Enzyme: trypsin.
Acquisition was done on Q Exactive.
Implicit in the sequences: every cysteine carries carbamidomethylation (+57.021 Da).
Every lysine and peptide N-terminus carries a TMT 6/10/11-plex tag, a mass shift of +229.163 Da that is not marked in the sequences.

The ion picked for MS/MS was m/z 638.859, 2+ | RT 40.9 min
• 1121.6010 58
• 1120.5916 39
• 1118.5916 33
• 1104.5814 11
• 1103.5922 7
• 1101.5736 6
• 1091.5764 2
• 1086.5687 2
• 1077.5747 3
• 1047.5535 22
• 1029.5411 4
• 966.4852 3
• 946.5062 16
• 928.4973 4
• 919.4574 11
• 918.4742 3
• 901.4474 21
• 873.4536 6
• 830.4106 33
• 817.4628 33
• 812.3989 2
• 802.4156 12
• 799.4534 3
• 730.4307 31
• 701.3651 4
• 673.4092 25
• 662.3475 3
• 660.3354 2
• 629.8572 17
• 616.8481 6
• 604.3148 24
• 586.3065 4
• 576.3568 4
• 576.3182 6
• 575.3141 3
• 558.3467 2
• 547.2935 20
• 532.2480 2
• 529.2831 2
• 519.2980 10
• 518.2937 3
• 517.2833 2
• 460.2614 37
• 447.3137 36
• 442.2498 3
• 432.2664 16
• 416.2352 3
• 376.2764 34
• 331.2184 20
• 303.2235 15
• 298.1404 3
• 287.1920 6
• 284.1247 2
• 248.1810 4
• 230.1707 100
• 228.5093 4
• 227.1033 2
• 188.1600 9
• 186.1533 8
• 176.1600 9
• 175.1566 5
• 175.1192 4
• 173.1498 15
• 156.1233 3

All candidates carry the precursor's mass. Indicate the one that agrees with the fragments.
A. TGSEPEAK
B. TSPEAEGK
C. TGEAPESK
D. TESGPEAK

Choice D (TESGPEAK).

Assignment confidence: almost certain, 99%
What each peak is:
230.17,whole tag
460.26,b2
447.31,y2
376.28,y1
830.41,b6
817.46,y6
730.43,y5
673.41,y4
604.31,b4
901.45,b7
547.29,b3
331.22,b1
629.86,precursor-H2O^2
946.51,y7
432.27,a2
303.22,a1
802.42,a6
519.30,a3
873.45,a7
576.32,a4
928.50,y7-H2O
701.37,b5
576.36,y3
586.31,b4-H2O
442.25,b2-H2O
298.14,internal PEA
799.45,y6-H2O
558.35,y3-H2O
284.12,internal GPE
529.28,b3-H2O
812.40,b6-H2O
227.10,internal PE